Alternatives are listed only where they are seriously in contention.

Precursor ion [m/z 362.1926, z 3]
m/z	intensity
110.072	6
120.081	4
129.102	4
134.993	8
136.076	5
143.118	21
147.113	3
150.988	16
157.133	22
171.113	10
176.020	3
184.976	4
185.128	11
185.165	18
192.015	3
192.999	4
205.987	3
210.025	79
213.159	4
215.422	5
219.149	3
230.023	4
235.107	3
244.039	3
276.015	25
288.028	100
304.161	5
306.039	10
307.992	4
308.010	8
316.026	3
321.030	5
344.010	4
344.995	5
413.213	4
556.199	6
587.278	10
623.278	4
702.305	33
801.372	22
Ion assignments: 110.072 -> imm H | 129.102 -> y1-H2O | 143.118 -> a2 | 147.113 -> y1 | 171.113 -> b2 | 413.213 -> y3 | 587.278 -> y5 | 702.305 -> y6 | 801.372 -> y7
Candidate: VALVDSSHEK
Chance of being right: 99%
Alternatives: -
Molecular formula: C46H77N13O17; Cleavages seen: 6 of 9; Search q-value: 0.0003; Protein: Diflavin flavoprotein A 1 (dfa1, Q55393); Residues: 58-67; Protein's organism: Synechocystis sp.; Order taken from the database: V1-A2, H8-E9

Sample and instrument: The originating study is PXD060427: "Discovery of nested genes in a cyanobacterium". The sample material stems from Synechocystis sp. PCC 6803. Experimental condition: strain: PCC 6803; material: cells; genotype: wild type with plasmid pVZ322S expressing Slr1079-3xFLAG; treatment: bait: Slr1079-3xFLAG; time: 24 h after rhamnose induction; medium: CD medium (high-density cultivation); extract: anti-FLAG co-immunoprecipitation eluate. Digestion: trypsin. Measurements were performed with Q Exactive HF as the instrument. The peak lists were processed by MaxQuant, which moves fragments of known charge to their 1+ m/z.